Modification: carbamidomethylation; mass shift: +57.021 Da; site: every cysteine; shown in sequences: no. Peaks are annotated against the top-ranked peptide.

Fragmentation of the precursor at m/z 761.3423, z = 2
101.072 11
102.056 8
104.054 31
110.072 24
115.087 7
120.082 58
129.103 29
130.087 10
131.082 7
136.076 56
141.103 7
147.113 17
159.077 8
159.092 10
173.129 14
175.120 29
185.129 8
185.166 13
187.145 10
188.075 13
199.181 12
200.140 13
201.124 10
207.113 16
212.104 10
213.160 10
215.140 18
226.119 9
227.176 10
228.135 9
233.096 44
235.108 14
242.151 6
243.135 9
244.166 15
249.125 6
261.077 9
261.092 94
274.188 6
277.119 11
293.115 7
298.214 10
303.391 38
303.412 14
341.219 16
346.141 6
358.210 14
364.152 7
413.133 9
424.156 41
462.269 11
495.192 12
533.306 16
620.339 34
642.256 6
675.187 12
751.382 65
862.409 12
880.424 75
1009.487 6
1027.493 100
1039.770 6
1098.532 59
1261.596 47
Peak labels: 102.06 E immonium, 104.05 M immonium, 120.08 F immonium, 131.08 internal-SA-CO, 136.08 Y immonium, 159.08 internal-SA, 173.13 internal-TV-CO, 175.12 y1+, 201.12 internal-TV, 207.11 internal-YA-CO, 233.10 a2+, 235.11 internal-YA, 249.13 internal-FE-CO, 261.09 b2+, 274.19 y2+, 277.12 internal-FE, 293.12 internal-EY, 346.14 internal-EYA-H2O, 358.21 y3-NH3+, 364.15 internal-EYA, 424.16 b3+, 462.27 y4+, 495.19 b4+, 533.31 y5+, 620.34 y6+, 642.26 b5+, 751.38 y7+, 862.41 y8-H2O+, 880.42 y8+, 1009.49 y9-H2O+, 1027.49 y9+, 1098.53 y10+, 1261.60 y11+
Sequences that fit:
1. MEYAFEMSASTVR (prob. 99%)
Elemental formula: C65H100N16O22S2
Calculated monoisotopic mass: 1520.6640 Da
Mass error: +4.0 ppm
Matched intensity: 70%
Cleavages seen: 10 of 12
Observed mass: 1520.670 Da
Stretches of unproven order: M1-E2, S10-T11

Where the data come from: In terms of species, the sample is from Drosophila melanogaster. Protein digestion was performed with trypsin. For these spectra the fragmentation method was HCD.